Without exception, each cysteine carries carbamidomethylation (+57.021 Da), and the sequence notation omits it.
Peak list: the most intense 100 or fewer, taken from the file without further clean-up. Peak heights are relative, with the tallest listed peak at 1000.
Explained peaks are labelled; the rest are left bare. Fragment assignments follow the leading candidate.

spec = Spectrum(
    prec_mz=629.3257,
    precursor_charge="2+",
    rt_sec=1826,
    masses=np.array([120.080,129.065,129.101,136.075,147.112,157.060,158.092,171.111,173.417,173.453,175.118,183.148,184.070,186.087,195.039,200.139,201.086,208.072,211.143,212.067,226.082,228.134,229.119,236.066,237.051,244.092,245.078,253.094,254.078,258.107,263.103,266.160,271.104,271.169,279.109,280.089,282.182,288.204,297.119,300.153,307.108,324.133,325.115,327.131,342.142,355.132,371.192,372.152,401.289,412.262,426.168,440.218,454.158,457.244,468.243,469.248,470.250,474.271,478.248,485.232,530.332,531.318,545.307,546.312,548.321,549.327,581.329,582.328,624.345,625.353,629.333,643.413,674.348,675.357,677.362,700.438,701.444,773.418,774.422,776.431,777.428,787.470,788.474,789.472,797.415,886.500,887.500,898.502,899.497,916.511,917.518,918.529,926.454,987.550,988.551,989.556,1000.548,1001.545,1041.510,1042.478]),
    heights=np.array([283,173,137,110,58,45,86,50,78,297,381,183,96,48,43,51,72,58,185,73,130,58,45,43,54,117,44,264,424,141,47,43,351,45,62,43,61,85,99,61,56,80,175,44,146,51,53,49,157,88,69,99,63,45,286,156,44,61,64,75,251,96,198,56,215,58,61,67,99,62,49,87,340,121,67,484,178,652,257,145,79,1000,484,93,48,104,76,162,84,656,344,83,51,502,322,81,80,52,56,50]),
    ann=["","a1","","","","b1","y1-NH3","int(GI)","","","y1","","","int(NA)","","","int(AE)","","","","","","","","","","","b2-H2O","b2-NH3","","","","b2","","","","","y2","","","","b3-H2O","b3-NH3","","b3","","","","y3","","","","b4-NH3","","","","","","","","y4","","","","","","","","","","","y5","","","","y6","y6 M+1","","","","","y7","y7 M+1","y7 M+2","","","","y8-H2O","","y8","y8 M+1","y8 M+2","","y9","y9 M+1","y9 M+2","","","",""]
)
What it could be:
1. [Acetyl]-NNAESGIELLR (tentative)
Precursor neutral mass: 1256.637 Da

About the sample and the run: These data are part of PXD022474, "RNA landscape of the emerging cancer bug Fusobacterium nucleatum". The sample comes from Fusobacterium nucleatum subsp. nucleatum ATCC 23726. Proteins alkylated, acetone precipitated and trypsin digested; peptides desalted and analysed by nano LC-MS/MS on an Orbitrap Fusion with PicoView ion source. The sample: strain: ATCC 23726. Enzymatic digestion was performed using trypsin. The fragmentation method was HCD, and the measurements were made on Orbitrap Fusion.